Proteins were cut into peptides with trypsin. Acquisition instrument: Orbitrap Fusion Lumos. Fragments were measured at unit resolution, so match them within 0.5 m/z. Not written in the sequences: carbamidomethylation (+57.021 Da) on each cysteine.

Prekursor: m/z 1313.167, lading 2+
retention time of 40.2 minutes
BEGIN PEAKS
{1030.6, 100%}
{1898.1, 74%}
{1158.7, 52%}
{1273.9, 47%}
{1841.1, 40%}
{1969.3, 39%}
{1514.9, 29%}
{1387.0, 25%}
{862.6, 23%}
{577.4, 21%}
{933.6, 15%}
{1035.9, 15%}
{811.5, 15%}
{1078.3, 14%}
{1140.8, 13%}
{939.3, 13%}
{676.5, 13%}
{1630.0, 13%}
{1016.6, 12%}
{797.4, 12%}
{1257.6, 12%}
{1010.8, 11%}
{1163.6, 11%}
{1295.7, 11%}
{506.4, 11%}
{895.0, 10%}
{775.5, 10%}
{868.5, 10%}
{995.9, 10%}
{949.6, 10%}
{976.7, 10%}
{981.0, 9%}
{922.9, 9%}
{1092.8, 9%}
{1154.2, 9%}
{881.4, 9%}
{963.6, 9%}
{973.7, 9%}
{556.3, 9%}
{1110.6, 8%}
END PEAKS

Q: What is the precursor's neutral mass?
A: Result 2624.319 Da; calc: (m/z − 1.00728) × 2.

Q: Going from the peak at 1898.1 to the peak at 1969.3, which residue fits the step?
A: A residue mass of 71.0, that of alanine (A), matches the observed gap of 71.2.

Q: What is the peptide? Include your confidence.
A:
* IEGANATAGPNDQLDQPASVVAFLAR, probability 0.99

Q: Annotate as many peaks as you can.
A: 506.4 is y4; 556.3 is b6; 577.4 is y5; 676.5 is y6; 775.5 is y7; 862.6 is y8; 933.6 is y9; 949.6 is y18 2+; 1030.6 is y10; 1035.9 is y20 2+; 1140.8 is y11-H2O; 1158.7 is y11; 1163.6 is y23 2+; 1273.9 is y12; 1387.0 is y13; 1514.9 is y14; 1630.0 is y15; 1841.1 is y17; 1898.1 is y18; 1969.3 is y19

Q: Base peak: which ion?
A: The peak at m/z 1030.6 is assigned to y10, which represents the last 10 residues (PASVVAFLAR), charge 1+.

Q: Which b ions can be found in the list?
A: b6.

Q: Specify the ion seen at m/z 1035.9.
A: The peak at m/z 1035.9 belongs to y20 2+, i.e. the last 20 residues (TAGPNDQLDQPASVVAFLAR), charge 2+.

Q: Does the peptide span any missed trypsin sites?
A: Zero.